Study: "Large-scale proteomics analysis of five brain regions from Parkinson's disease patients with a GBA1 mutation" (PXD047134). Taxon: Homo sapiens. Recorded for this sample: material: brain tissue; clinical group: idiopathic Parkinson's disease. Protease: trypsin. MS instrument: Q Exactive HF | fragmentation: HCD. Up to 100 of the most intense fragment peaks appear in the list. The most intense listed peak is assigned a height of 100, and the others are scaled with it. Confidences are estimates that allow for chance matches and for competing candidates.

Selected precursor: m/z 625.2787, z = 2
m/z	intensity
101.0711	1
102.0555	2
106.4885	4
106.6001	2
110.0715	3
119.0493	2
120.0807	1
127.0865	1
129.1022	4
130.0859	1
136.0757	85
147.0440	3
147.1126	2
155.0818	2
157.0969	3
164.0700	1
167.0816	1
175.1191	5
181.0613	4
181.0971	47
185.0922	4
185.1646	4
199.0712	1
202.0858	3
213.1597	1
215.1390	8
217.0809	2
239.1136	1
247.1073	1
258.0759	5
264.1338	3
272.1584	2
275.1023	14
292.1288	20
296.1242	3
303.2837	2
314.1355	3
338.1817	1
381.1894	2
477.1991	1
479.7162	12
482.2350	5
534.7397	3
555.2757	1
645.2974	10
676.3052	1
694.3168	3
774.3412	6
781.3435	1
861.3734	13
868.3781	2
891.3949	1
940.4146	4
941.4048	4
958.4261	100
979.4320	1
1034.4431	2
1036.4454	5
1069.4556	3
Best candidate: YQPSEYGSYR
How sure: 0.99
Alternatives: none
Mods: none
Precursor error: +1.4 ppm
Intensity explained: 71%
Fragment matches:
imm(Q) 101.0711
imm(E) 102.0555
imm(Y) 136.0757
internal PS-28 157.0969
internal PS-18 167.0816
y1 175.1191
internal PS 185.0922
internal SE-18 199.0712
internal SE 217.0809
a2 264.1338
b2-17 275.1023
b2 292.1288
internal PSE-18 296.1242
internal PSE 314.1355
y2 338.1817
internal PSEY 477.1991
y8^2+ 479.7162
y4 482.2350
y9-18^2+ 534.7397
y5 645.2974
y6 774.3412
y7 861.3734
y8-18 940.4146
y8-17 941.4048
y8 958.4261
y9-17 1069.4556
Looks chimeric with: HTAAPTDPADGPV [z=2] - y2 215.1390, b2 239.1136, y3 272.1584, b4 381.1894, y6 555.2757, b7 694.3168